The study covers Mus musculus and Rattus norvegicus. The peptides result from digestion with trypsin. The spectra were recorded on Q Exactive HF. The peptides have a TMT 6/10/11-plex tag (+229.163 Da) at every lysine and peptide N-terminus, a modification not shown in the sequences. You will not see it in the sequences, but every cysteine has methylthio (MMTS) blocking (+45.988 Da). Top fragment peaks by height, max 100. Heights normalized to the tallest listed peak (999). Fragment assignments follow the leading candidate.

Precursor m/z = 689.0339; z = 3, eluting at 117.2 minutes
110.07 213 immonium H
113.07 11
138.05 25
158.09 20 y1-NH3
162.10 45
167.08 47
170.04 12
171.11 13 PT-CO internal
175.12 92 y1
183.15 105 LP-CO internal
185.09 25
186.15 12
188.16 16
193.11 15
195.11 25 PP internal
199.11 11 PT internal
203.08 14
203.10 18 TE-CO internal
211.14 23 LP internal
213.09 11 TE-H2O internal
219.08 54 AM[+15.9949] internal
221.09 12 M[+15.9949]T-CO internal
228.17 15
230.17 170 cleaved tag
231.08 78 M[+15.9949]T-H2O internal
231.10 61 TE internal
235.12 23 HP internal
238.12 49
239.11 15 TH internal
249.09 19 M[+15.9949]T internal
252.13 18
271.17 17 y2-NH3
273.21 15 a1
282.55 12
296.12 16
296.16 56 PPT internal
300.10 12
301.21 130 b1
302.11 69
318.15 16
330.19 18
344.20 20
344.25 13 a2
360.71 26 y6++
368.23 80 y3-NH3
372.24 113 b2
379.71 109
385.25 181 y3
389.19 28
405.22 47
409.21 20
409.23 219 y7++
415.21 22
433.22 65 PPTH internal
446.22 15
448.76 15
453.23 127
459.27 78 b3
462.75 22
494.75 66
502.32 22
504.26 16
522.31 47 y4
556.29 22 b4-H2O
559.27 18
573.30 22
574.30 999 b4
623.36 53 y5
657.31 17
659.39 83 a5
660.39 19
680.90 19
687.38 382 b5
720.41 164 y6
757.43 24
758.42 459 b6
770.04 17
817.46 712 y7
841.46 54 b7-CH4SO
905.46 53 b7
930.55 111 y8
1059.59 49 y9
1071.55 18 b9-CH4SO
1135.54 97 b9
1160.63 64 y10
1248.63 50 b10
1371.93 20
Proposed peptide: AASDIAM[+15.9949]TELPPTHPIR
ID confidence: high, 99%
Theoretical neutral mass: 2064.0877 Da | Error: -3.8 ppm | Intensity explained: 83% | Bond coverage: 15 of 16 | Residues the ladder does not order: P15-I16